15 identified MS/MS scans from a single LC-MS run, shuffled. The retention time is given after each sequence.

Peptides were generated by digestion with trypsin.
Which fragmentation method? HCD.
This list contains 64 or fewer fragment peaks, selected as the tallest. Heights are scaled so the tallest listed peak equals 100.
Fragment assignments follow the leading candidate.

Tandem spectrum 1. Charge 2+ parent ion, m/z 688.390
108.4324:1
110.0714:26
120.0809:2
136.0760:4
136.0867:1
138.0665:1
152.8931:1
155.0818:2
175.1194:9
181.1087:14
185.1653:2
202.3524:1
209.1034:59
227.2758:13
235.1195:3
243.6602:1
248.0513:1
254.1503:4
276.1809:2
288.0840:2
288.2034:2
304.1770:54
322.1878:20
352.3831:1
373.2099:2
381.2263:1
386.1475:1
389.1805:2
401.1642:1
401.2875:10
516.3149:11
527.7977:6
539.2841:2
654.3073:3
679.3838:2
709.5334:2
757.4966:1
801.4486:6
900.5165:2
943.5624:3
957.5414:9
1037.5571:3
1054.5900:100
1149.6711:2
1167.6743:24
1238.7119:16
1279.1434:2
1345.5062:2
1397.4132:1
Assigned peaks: 175.1194: y1; 288.2034: y2; 401.2875: y3; 516.3149: y4; 801.4486: y7; 900.5165: y8; 957.5414: y9; 1054.5900: y10; 527.7977: y10++; 1167.6743: y11; 1238.7119: y12; 209.1034: b2; 322.1878: b3; 1037.5571: y10-NH3; 1149.6711: y11-H2O; 304.1770: b3-H2O; 181.1087: a2; 679.3838: parent-H2O++; 155.0818: int. PG; 254.1503: int. PGV; 288.0840: int. GDD; 401.1642: int. IGDD; 539.2841: int. PGVIGD; 110.0714: imm H
Best hit: HALPGVIGDDLLR
Confidence: confident, 99%
tR = 43.9 min

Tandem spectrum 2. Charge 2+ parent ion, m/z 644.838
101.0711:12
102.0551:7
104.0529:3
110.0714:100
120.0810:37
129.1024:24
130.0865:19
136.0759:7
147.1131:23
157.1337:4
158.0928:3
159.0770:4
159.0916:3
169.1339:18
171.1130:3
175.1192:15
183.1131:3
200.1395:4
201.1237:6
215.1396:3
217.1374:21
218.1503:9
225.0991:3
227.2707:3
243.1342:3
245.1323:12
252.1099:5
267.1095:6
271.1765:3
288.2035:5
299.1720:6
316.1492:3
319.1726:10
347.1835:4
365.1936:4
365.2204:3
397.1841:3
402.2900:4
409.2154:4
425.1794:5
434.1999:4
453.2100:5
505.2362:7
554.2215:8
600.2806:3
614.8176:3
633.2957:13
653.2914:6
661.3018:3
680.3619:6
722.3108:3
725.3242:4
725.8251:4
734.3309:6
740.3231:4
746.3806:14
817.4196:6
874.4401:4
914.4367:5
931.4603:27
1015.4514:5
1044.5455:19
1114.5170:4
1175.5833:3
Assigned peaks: 175.1192: y1; 319.1726: y3; 434.1999: y4; 505.2362: y5; 633.2957: y6; 746.3806: y7; 874.4401: y8; 931.4603: y9; 1044.5455: y10; 1175.5833: y11; 245.1323: b2; 158.0928: y1-NH3; 914.4367: y9-NH3; 217.1374: a2; 299.1720: int. LGQ; 101.0711: imm Q; 104.0529: imm M
Best hit: LMLGQLQADSGR
Confidence: confident, 99%
tR = 33.3 min

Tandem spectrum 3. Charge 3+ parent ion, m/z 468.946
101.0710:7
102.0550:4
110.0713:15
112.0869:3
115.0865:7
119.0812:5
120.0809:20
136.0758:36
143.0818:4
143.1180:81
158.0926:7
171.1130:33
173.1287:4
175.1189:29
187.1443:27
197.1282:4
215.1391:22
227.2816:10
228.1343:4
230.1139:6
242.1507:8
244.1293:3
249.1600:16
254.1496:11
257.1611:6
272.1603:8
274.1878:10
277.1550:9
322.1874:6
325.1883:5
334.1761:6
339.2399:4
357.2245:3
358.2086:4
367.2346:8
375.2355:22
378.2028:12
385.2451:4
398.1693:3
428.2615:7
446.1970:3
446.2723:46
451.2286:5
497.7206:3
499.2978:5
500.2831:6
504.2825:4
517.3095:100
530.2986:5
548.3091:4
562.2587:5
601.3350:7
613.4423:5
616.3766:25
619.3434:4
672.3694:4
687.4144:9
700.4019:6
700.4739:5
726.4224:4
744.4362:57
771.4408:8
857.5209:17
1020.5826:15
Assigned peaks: 175.1189: y1; 274.1878: y2; 375.2355: y3; 446.2723: y4; 517.3095: y5; 616.3766: y6; 687.4144: y7; 744.4362: y8; 857.5209: y9; 1020.5826: y10; 171.1130: b2; 272.1603: b3; 385.2451: b4; 548.3091: b5; 158.0926: y1-NH3; 257.1611: y2-NH3; 357.2245: y3-H2O; 358.2086: y3-NH3; 428.2615: y4-H2O; 499.2978: y5-H2O; 500.2831: y5-NH3; 726.4224: y8-H2O; 254.1496: b3-H2O; 367.2346: b4-H2O; 530.2986: b5-H2O; 700.4019: b7-H2O; 771.4408: b8-H2O; 143.1180: a2; 115.0865: int. AA-CO; 143.0818: int. AA; 187.1443: int. TL-CO; 197.1282: int. TL-H2O; 215.1391: int. TL; 228.1343: int. GAV; 242.1507: int. LGA; 244.1293: int. AAT; 249.1600: int. LY-CO; 277.1550: int. LY; 334.1761: int. YLG; 378.2028: int. TLY; 112.0869: imm R-NH3; 136.0758: imm Y
Best hit: AVTLYLGAVAATVR
Confidence: confident, 99%
tR = 56.5 min

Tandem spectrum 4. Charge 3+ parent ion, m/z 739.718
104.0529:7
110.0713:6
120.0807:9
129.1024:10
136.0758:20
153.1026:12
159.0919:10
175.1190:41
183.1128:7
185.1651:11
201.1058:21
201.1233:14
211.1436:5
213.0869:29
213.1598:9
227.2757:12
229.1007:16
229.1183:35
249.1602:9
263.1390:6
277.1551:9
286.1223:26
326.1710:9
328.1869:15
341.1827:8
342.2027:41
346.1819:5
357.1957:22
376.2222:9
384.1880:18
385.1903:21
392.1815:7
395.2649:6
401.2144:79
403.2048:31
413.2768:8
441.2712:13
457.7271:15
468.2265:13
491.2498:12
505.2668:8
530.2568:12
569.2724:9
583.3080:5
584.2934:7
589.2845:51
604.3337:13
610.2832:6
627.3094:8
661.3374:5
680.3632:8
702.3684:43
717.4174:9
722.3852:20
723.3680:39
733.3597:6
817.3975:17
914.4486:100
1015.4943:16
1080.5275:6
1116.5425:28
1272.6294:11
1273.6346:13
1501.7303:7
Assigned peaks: 175.1190: y1; 346.1819: y3; 403.2048: y4; 589.2845: y5; 702.3684: y6; 817.3975: y7; 914.4486: y8; 457.7271: y8++; 1015.4943: y9; 1116.5425: y10; 1272.6294: y12; 229.1183: b2; 342.2027: b3; 441.2712: b4; 604.3337: b5; 717.4174: b6; 201.1233: a2; 413.2768: a4; 185.1651: int. LV-CO; 201.1058: int. PM-CO; 211.1436: int. LP; 213.0869: int. PD; 213.1598: int. LV; 229.1007: int. PM; 249.1602: int. YL-CO; 263.1390: int. VY; 277.1551: int. YL; 286.1223: int. PMG; 326.1710: int. PDI; 328.1869: int. DLV; 376.2222: int. LVY; 385.1903: int. PMGV; 491.2498: int. DLVY; 569.2724: int. PDIWG; 104.0529: imm M; 136.0758: imm Y; 159.0919: imm W; 1273.6346: y12 isotope
Best hit: LDLVYLPMGVTTPDIWGGNR
Confidence: confident, 99%
tR = 80.9 min

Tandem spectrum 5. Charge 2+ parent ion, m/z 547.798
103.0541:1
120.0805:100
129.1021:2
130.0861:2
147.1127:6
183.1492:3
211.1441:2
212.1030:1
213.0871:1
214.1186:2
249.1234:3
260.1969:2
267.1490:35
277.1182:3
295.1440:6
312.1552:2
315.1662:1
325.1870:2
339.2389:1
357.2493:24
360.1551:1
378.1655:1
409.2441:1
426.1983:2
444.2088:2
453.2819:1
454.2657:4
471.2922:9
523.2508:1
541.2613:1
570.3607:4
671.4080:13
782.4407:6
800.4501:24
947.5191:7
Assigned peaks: 147.1127: y1; 260.1969: y2; 357.2493: y3; 471.2922: y4; 570.3607: y5; 671.4080: y6; 800.4501: y7; 947.5191: y8; 295.1440: b2; 129.1021: y1-H2O; 130.0861: y1-NH3; 339.2389: y3-H2O; 453.2819: y4-H2O; 454.2657: y4-NH3; 782.4407: y7-H2O; 267.1490: a2; 183.1492: int. PL-CO; 211.1441: int. PL; 212.1030: int. NP; 214.1186: int. VN; 249.1234: int. FE-CO; 277.1182: int. FE; 315.1662: int. TVN; 325.1870: int. NPL; 360.1551: int. FET-H2O; 378.1655: int. FET; 444.2088: int. ETVN; 120.0805: imm F
Best hit: FFETVNPLK
Confidence: confident, 99%
tR = 42.4 min

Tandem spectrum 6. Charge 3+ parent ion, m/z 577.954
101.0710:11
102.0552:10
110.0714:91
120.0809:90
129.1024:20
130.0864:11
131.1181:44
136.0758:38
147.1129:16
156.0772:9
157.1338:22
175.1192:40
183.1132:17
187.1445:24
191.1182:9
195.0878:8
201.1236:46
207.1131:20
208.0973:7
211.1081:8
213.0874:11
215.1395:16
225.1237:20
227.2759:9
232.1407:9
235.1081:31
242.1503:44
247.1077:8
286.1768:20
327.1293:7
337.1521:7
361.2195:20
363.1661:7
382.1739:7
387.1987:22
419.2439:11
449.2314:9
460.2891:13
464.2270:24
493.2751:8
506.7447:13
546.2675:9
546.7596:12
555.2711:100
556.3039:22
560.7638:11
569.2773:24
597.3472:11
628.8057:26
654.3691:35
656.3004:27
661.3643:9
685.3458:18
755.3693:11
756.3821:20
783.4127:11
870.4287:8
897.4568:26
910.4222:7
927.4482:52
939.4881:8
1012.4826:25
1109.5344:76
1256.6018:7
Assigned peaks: 175.1192: y1; 361.2195: y3; 460.2891: y4; 597.3472: y5; 654.3691: y6; 783.4127: y7; 897.4568: y8; 449.2314: y8++; 1012.4826: y9; 506.7447: y9++; 1109.5344: y10; 555.2711: y10++; 1256.6018: y11; 628.8057: y11++; 242.1503: b2; 546.2675: y10-H2O++; 546.7596: y10-NH3++; 225.1237: b2-NH3; 387.1987: b3-H2O; 195.0878: int. GH; 207.1131: int. YA-CO; 213.0874: int. PD; 235.1081: int. YA; 286.1768: int. VSV; 327.1293: int. PDN; 363.1661: int. QYA; 382.1739: int. YAF; 101.0710: imm Q; 102.0552: imm E; 110.0714: imm H; 120.0809: imm F; 136.0758: imm Y
Best hit: IQYAFPDNEGHVSVR
Confidence: confident, 99%
tR = 30.7 min

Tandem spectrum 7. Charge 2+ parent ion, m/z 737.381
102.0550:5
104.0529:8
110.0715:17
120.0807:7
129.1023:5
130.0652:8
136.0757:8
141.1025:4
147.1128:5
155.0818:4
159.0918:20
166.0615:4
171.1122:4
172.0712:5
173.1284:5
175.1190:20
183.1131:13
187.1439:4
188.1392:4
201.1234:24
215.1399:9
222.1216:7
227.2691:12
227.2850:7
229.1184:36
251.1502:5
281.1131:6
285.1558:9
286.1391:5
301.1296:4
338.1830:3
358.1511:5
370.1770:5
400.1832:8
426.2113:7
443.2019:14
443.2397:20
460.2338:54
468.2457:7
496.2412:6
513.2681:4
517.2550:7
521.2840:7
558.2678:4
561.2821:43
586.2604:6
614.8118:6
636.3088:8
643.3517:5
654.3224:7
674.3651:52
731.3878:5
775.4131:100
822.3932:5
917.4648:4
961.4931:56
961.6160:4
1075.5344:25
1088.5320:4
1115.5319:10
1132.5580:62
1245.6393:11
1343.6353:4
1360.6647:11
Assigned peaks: 175.1190: y1; 460.2338: y4; 561.2821: y5; 674.3651: y6; 775.4131: y7; 961.4931: y8; 1075.5344: y9; 1132.5580: y10; 1245.6393: y11; 1360.6647: y12; 229.1184: b2; 513.2681: b5; 1115.5319: y10-NH3; 558.2678: y10-NH3++; 614.8118: y11-NH3++; 1343.6353: y12-NH3; 496.2412: b5-NH3; 201.1234: a2; 155.0818: int. PG; 171.1122: int. IG; 172.0712: int. GN; 187.1439: int. TI-CO; 215.1399: int. TI; 285.1558: int. IGN; 286.1391: int. DIG; 301.1296: int. NW; 358.1511: int. GNW; 400.1832: int. DIGN; 104.0529: imm M; 159.0918: imm W
Best hit: IDIGNWTITPGMR
Confidence: confident, 99%
tR = 59.0 min

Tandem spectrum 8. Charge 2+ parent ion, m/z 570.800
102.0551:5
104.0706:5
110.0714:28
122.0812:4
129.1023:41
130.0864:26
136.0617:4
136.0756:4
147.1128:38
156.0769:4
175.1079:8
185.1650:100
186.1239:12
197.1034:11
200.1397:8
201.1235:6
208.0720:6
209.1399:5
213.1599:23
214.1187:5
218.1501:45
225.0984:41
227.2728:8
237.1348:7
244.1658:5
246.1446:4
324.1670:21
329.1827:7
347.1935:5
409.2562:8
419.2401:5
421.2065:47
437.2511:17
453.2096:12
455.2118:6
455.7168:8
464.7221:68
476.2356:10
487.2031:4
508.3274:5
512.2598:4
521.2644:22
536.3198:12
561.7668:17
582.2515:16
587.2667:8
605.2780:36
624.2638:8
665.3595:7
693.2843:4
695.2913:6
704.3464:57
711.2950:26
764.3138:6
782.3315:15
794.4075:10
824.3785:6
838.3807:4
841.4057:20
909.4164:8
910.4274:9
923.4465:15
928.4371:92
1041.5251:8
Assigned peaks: 147.1128: y1; 218.1501: y2; 347.1935: y3; 476.2356: y4; 605.2780: y5; 704.3464: y6; 841.4057: y7; 421.2065: y7++; 928.4371: y8; 464.7221: y8++; 1041.5251: y9; 521.2644: y9++; 213.1599: b2; 437.2511: b4; 536.3198: b5; 665.3595: b6; 794.4075: b7; 923.4465: b8; 129.1023: y1-H2O; 130.0864: y1-NH3; 200.1397: y2-H2O; 201.1235: y2-NH3; 329.1827: y3-H2O; 587.2667: y5-H2O; 824.3785: y7-NH3; 910.4274: y8-H2O; 455.7168: y8-H2O++; 512.2598: y9-H2O++; 419.2401: b4-H2O; 185.1650: a2; 409.2562: a4; 508.3274: a5; 197.1034: int. SH-CO; 209.1399: int. HV-CO; 225.0984: int. SH; 237.1348: int. HV; 324.1670: int. SHV; 453.2096: int. SHVE; 487.2031: int. VEEE; 102.0551: imm E; 110.0714: imm H
Best hit: VISHVEEEAK
Confidence: confident, 99%
tR = 6.6 min

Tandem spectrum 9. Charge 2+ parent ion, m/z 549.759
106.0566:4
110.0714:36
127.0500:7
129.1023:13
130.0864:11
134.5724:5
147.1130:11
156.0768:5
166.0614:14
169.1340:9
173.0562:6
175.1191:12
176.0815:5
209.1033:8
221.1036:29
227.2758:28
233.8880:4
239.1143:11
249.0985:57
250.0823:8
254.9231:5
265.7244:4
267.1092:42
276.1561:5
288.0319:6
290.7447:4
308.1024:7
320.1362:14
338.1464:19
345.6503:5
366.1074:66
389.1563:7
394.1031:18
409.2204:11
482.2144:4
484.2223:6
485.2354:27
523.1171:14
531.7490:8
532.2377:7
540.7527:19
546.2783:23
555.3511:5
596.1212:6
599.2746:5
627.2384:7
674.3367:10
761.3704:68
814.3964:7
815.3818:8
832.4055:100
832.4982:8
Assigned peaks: 175.1191: y1; 409.2204: y3; 546.2783: y4; 674.3367: y5; 761.3704: y6; 832.4055: y7; 485.2354: y8++; 267.1092: b2; 338.1464: b3; 345.6503: b6++; 814.3964: y7-H2O; 815.3818: y7-NH3; 249.0985: b2-H2O; 320.1362: b3-H2O; 239.1143: a2; 540.7527: parent-H2O++; 209.1033: int. HA; 110.0714: imm H
Best hit: EHASQHSFR
Confidence: confident, 99%
tR = 0.1 min

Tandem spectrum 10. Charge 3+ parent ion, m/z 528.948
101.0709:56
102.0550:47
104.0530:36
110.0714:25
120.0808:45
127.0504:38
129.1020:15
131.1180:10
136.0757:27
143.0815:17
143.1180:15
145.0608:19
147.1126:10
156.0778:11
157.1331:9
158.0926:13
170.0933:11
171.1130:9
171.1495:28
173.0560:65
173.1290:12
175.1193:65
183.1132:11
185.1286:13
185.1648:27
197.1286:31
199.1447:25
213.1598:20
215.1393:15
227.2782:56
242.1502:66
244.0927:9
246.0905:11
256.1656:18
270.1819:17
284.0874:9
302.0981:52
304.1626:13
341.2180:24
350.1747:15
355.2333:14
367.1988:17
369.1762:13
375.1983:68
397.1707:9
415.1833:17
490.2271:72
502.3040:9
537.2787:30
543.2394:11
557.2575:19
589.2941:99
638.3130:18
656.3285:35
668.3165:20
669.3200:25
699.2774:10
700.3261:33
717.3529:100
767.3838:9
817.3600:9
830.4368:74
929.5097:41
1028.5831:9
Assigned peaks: 175.1193: y1; 304.1626: y2; 375.1983: y3; 490.2271: y4; 589.2941: y5; 717.3529: y6; 830.4368: y7; 929.5097: y8; 1028.5831: y9; 173.0560: b2; 302.0981: b3; 415.1833: b4; 557.2575: b6; 656.3285: b7; 158.0926: y1-NH3; 700.3261: y6-NH3; 350.1747: y6-H2O++; 284.0874: b3-H2O; 397.1707: b4-H2O; 638.3130: b7-H2O; 145.0608: a2; 143.0815: int. AA; 143.1180: int. AV-CO; 157.1331: int. IA-CO; 171.1130: int. AV; 171.1495: int. VV-CO; 185.1286: int. IA; 185.1648: int. VL-CO; 199.1447: int. VV; 213.1598: int. VL; 242.1502: int. LQ; 256.1656: int. IAA; 270.1819: int. AVV; 341.2180: int. VLQ; 355.2333: int. IAAV; 101.0709: imm Q; 102.0550: imm E
Best hit: GDEIAAVVLQVDAER
Confidence: confident, 99%
tR = 95.2 min

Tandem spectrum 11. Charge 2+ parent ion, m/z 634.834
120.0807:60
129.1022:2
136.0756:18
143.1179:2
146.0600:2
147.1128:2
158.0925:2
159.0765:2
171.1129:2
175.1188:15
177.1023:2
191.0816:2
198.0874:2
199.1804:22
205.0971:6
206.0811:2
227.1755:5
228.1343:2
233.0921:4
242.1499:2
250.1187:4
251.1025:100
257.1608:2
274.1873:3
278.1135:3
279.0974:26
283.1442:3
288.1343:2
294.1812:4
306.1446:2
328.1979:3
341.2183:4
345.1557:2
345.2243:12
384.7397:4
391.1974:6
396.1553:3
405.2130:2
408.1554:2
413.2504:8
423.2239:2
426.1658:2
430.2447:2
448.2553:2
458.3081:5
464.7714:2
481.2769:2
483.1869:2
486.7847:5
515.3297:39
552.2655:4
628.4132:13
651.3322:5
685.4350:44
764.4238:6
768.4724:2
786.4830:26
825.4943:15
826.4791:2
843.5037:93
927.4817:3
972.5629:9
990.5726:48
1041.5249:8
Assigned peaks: 175.1188: y1; 274.1873: y2; 345.2243: y3; 458.3081: y4; 515.3297: y5; 628.4132: y6; 685.4350: y7; 786.4830: y8; 843.5037: y9; 990.5726: y10; 279.0974: b2; 426.1658: b3; 483.1869: b4; 158.0925: y1-NH3; 257.1608: y2-NH3; 328.1979: y3-NH3; 768.4724: y8-H2O; 384.7397: y8-H2O++; 825.4943: y9-H2O; 826.4791: y9-NH3; 413.2504: y9-H2O++; 972.5629: y10-H2O; 486.7847: y10-H2O++; 408.1554: b3-H2O; 251.1025: a2; 143.1179: int. GL-CO; 159.0765: int. GT; 171.1129: int. GL; 177.1023: int. FG-CO; 205.0971: int. FG; 228.1343: int. GLG; 242.1499: int. GIA; 288.1343: int. FGT-H2O; 306.1446: int. FGT; 120.0807: imm F; 136.0756: imm Y
Best hit: DYFGTGLGIAVR
Confidence: confident, 99%
Likely interfering peptide: LINYLVEEFK/2 at m/z 634.35, with 147.1128: y1; 227.1755: b2; 294.1812: y2; 341.2183: b3; 423.2239: y3; 552.2655: y4; 651.3322: y5; 764.4238: y6; 927.4817: y7; 1041.5249: y8
tR = 55.7 min

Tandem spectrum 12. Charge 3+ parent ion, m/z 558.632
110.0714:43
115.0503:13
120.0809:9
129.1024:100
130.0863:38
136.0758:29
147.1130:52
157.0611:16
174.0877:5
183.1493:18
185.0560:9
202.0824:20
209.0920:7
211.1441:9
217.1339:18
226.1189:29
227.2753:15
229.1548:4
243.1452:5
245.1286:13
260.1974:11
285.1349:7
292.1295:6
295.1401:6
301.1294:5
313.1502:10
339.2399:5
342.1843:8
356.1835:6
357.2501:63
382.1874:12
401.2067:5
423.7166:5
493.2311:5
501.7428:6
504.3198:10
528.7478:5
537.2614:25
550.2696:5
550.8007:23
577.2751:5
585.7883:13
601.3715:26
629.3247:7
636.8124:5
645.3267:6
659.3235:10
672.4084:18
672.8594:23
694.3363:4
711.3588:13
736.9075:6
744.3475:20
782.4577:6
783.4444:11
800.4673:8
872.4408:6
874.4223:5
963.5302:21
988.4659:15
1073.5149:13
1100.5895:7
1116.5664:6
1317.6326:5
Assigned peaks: 147.1130: y1; 260.1974: y2; 357.2501: y3; 504.3198: y4; 601.3715: y5; 672.4084: y6; 800.4673: y7; 963.5302: y8; 1100.5895: y9; 550.8007: y9++; 672.8594: y11++; 736.9075: y12++; 202.0824: b2; 711.3588: b6; 356.1835: b6++; 874.4223: b7; 501.7428: b8++; 1073.5149: b9; 537.2614: b9++; 585.7883: b10++; 1317.6326: b11; 659.3235: b11++; 129.1024: y1-H2O; 130.0863: y1-NH3; 339.2399: y3-H2O; 783.4444: y7-NH3; 185.0560: b2-NH3; 313.1502: b3-NH3; 694.3363: b6-NH3; 493.2311: b8-NH3++; 528.7478: b9-NH3++; 577.2751: b10-NH3++; 174.0877: a2; 183.1493: int. PL-CO; 211.1441: int. PL; 217.1339: int. PF-CO; 243.1452: int. NK; 245.1286: int. PF; 285.1349: int. FH; 292.1295: int. YQ; 301.1294: int. HY; 342.1843: int. PFP; 382.1874: int. PFH; 744.3475: int. PFHYQA; 110.0714: imm H; 120.0809: imm F; 136.0758: imm Y
Best hit: SNKPFHYQAPFPLK
Confidence: confident, 99%
tR = 30.0 min

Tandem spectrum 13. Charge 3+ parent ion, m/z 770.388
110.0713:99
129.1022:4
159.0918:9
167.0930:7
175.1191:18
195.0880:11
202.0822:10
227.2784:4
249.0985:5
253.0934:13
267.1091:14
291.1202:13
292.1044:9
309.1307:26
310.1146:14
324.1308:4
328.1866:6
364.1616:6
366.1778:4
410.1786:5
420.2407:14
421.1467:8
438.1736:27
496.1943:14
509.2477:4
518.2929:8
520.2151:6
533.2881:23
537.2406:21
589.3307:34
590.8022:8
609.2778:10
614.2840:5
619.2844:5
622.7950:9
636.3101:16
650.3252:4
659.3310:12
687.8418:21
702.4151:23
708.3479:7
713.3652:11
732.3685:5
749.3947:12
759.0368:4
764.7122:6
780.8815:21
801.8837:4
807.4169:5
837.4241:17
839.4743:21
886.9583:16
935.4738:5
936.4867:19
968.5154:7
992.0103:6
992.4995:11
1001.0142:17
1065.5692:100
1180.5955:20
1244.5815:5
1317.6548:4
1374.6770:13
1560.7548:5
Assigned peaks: 175.1191: y1; 518.2929: y4; 589.3307: y5; 702.4151: y6; 839.4743: y7; 420.2407: y7++; 968.5154: y8; 1065.5692: y9; 533.2881: y9++; 1180.5955: y10; 590.8022: y10++; 1317.6548: y11; 659.3310: y11++; 1374.6770: y12; 687.8418: y12++; 1560.7548: y13; 780.8815: y13++; 837.4241: y14++; 886.9583: y15++; 936.4867: y16++; 1001.0142: y17++; 713.3652: y18+++; 309.1307: b3; 438.1736: b4; 537.2406: b5; 636.3101: b6; 749.3947: b7; 935.4738: b8; 992.4995: b9; 1244.5815: b11; 622.7950: b11++; 650.3252: y11-H2O++; 992.0103: y17-H2O++; 291.1202: b3-H2O; 292.1044: b3-NH3; 421.1467: b4-NH3; 520.2151: b5-NH3; 619.2844: b6-NH3; 732.3685: b7-NH3; 614.2840: b11-NH3++; 410.1786: a4; 509.2477: a5; 764.7122: parent-NH3+++; 167.0930: int. GH-CO; 195.0880: int. GH; 249.0985: int. HE-H2O; 253.0934: int. HD; 267.1091: int. HE; 310.1146: int. GHD; 324.1308: int. GHE; 328.1866: int. EVV; 364.1616: int. PEH; 366.1778: int. HEV; 496.1943: int. WGHD; 110.0713: imm H; 159.0918: imm W
Best hit: NGHEVVLWGHDPEHIATLER
Confidence: confident, 99%
tR = 36.4 min

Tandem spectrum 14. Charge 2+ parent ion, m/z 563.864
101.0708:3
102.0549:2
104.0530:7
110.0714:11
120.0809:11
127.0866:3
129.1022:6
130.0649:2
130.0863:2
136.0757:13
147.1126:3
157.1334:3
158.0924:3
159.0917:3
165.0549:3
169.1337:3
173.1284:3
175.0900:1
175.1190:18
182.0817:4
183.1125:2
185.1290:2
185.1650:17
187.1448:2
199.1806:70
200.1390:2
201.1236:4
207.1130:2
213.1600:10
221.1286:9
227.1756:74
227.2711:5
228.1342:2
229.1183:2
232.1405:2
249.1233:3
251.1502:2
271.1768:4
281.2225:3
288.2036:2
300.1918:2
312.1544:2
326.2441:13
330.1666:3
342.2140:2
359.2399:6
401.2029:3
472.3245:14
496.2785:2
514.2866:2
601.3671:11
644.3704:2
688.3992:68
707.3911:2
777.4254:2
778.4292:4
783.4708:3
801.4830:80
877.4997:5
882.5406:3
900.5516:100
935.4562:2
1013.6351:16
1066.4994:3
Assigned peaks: 175.1190: y1; 288.2036: y2; 359.2399: y3; 472.3245: y4; 601.3671: y5; 688.3992: y6; 801.4830: y7; 900.5516: y8; 1013.6351: y9; 227.1756: b2; 326.2441: b3; 158.0924: y1-NH3; 271.1768: y2-NH3; 342.2140: y3-NH3; 783.4708: y7-H2O; 882.5406: y8-H2O; 199.1806: a2; 157.1334: int. LA-CO; 173.1284: int. LS-CO; 183.1125: int. LS-H2O; 185.1290: int. LA; 185.1650: int. LV-CO; 201.1236: int. LS; 213.1600: int. LV; 300.1918: int. VLS; 312.1544: int. LSE-H2O; 330.1666: int. LSE; 401.2029: int. SELA; 102.0549: imm E
Best hit: ILVLSELALR
Confidence: confident, 99%
tR = 61.4 min

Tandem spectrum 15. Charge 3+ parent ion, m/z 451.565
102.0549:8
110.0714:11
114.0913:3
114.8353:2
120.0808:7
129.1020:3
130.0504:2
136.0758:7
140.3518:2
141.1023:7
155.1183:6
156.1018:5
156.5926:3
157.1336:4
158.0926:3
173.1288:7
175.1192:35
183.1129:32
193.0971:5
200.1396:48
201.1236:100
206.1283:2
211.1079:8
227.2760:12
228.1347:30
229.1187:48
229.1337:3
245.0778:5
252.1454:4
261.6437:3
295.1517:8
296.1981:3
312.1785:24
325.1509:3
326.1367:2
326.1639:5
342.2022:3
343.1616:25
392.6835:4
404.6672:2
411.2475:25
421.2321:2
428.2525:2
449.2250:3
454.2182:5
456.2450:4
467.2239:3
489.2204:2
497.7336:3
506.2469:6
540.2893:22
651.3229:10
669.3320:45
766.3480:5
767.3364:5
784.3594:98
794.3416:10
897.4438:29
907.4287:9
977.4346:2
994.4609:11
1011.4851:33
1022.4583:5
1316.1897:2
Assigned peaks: 175.1192: y1; 312.1785: y2; 156.5926: y2++; 411.2475: y3; 206.1283: y3++; 540.2893: y4; 669.3320: y5; 784.3594: y6; 392.6835: y6++; 897.4438: y7; 449.2250: y7++; 1011.4851: y8; 506.2469: y8++; 229.1187: b2; 342.2022: b3; 456.2450: b4; 158.0926: y1-NH3; 295.1517: y2-NH3; 261.6437: y4-H2O++; 651.3229: y5-H2O; 326.1639: y5-H2O++; 766.3480: y6-H2O; 767.3364: y6-NH3; 994.4609: y8-NH3; 497.7336: y8-NH3++; 211.1079: b2-H2O; 201.1236: a2; 428.2525: a4; 200.1396: int. IN-CO; 228.1347: int. IN; 245.0778: int. DE; 343.1616: int. DIN; 102.0549: imm E; 110.0714: imm H
Best hit: LDINIDEEVHR
Confidence: confident, 99%
tR = 32.5 min